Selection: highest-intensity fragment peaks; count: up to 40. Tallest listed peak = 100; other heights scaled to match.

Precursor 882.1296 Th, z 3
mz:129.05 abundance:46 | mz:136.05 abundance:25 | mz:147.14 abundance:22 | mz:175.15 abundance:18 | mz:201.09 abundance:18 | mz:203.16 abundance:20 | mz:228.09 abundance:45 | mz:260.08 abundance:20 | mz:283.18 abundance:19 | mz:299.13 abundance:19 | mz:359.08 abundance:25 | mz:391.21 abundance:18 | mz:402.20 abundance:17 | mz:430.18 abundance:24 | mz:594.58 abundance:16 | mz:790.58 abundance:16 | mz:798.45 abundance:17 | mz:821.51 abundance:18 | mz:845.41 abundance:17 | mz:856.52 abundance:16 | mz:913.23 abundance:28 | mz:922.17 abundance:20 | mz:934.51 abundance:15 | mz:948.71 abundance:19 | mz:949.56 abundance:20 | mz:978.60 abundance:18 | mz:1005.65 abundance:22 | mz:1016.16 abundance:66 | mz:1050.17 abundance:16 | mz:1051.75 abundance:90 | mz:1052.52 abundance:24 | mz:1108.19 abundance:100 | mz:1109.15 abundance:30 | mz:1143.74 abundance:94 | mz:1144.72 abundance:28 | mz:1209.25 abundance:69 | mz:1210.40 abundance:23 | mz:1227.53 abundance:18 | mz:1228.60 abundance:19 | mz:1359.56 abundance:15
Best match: AGVMALANLLQIQRHDDYLMMLK (confident)
Modified residues: none
Molecular formula: C116H194N32O32S3
Theoretical neutral mass: 2643.3699 Da
Precursor error: -1.1 ppm
Share of listed intensity explained: 62%
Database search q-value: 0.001
Fragment ions:
mz:129.05 abundance:46 ion:b2 | mz:136.05 abundance:25 ion:immonium Y | mz:147.14 abundance:22 ion:y1 | mz:175.15 abundance:18 ion:? | mz:201.09 abundance:18 ion:? | mz:203.16 abundance:20 ion:? | mz:228.09 abundance:45 ion:b3 | mz:260.08 abundance:20 ion:y2 | mz:283.18 abundance:19 ion:? | mz:299.13 abundance:19 ion:? | mz:359.08 abundance:25 ion:b4 | mz:391.21 abundance:18 ion:y3 | mz:402.20 abundance:17 ion:a5 | mz:430.18 abundance:24 ion:b5 | mz:594.58 abundance:16 ion:? | mz:790.58 abundance:16 ion:? | mz:798.45 abundance:17 ion:y6 | mz:821.51 abundance:18 ion:? | mz:845.41 abundance:17 ion:? | mz:856.52 abundance:16 ion:? | mz:913.23 abundance:28 ion:y7 | mz:922.17 abundance:20 ion:? | mz:934.51 abundance:15 ion:? | mz:948.71 abundance:19 ion:? | mz:949.56 abundance:20 ion:? | mz:978.60 abundance:18 ion:? | mz:1005.65 abundance:22 ion:b18++ | mz:1016.16 abundance:66 ion:y16++ | mz:1050.17 abundance:16 ion:? | mz:1051.75 abundance:90 ion:y17++ | mz:1052.52 abundance:24 ion:? | mz:1108.19 abundance:100 ion:y18++ | mz:1109.15 abundance:30 ion:? | mz:1143.74 abundance:94 ion:y19++ | mz:1144.72 abundance:28 ion:? | mz:1209.25 abundance:69 ion:y20++ | mz:1210.40 abundance:23 ion:? | mz:1227.53 abundance:18 ion:? | mz:1228.60 abundance:19 ion:? | mz:1359.56 abundance:15 ion:?

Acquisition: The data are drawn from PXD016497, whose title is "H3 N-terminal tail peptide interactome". Derived from Xenopus laevis. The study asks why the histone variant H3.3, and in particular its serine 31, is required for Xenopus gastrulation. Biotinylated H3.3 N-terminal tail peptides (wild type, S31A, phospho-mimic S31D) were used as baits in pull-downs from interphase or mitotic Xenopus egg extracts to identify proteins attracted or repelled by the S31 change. Experimental condition: material: egg extract; extract: biotinylated H3.3 N-terminal tail peptide pull-down, streptavidin beads. The protease used was trypsin. Mass spectrometer Orbitrap Fusion, fragmentation HCD. Fragment tolerance: 0.5 m/z.